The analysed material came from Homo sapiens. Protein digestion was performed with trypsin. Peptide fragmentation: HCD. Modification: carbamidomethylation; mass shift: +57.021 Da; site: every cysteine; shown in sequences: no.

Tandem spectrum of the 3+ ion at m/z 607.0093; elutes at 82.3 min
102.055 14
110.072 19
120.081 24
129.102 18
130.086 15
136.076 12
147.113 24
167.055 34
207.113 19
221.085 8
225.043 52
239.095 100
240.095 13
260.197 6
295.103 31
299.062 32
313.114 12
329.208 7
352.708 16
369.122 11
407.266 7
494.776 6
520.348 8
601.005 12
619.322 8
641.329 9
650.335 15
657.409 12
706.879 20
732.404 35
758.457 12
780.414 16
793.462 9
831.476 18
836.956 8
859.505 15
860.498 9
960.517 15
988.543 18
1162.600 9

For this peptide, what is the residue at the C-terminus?
That is lysine (K).

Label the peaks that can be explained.
ion	m/z
y1	147.11
y2	260.20
y3	407.27
y4	520.35
y5	657.41
y5++	329.21
y6	758.46
y7	859.51
y8	988.54
y8++	494.78
b5	619.32
b6	732.40
b7	831.48
b8	960.52
b10	1162.60
b11++	650.34
b12++	706.88
b13++	780.41
b14++	836.96
y1-H2O	129.10
y1-NH3	130.09
b11-H2O++	641.33
a2	207.11
precursor-H2O+++	601.01
immonium E	102.06
immonium H	110.07
immonium F	120.08

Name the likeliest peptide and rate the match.
SFLRDLVETTHLFLK
How sure: secure, 99%

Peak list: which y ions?
y1, y2, y3, y4, y5, y6, y7 and y8.

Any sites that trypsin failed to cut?
1 altogether: after R4.

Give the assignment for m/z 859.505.
mz=859.505; ion=y7; description=the last 7 residues (TTHLFLK), charge 1+